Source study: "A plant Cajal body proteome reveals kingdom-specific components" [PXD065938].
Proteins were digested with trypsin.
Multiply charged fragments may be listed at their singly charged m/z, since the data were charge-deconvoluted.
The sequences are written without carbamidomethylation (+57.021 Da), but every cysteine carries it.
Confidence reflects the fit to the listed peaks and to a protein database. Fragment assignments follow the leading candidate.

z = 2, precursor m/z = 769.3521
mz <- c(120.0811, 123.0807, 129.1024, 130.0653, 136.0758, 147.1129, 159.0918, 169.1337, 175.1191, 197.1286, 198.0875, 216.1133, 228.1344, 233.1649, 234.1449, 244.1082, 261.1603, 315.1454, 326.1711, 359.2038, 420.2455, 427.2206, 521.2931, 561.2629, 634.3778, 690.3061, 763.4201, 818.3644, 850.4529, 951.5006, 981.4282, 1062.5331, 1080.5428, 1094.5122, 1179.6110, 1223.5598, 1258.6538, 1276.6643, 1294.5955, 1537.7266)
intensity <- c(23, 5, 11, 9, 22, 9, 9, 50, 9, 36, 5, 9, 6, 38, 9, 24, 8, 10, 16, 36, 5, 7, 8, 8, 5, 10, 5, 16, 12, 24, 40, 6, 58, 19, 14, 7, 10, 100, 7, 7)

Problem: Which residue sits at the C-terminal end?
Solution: Arginine (R).

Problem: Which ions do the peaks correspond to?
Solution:
y8+: 981.4282
y3+: 359.2038
b2+: 244.1082
immonium Y: 136.0758
y9+: 1094.5122
y7+: 818.3644
b3+: 315.1454
y6+: 690.3061
a2+: 216.1133
y1+: 175.1191
immonium W: 159.0918
y5+: 561.2629
y10+: 1223.5598
y11+: 1294.5955

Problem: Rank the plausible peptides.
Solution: GWAQ[Deamidated]LYQESDPSR 99%

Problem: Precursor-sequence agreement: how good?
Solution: We calculate m/z 769.3495, so the error is +3.4 ppm.

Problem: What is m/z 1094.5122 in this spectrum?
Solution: m/z 1094.5122, ion y9+, the last 9 residues (LYQESDPSR), charge 1+.

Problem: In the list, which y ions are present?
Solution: y1, y3, y5, y6, y7, y8, y9, y10 and y11.

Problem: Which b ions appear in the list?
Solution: b2 and b3.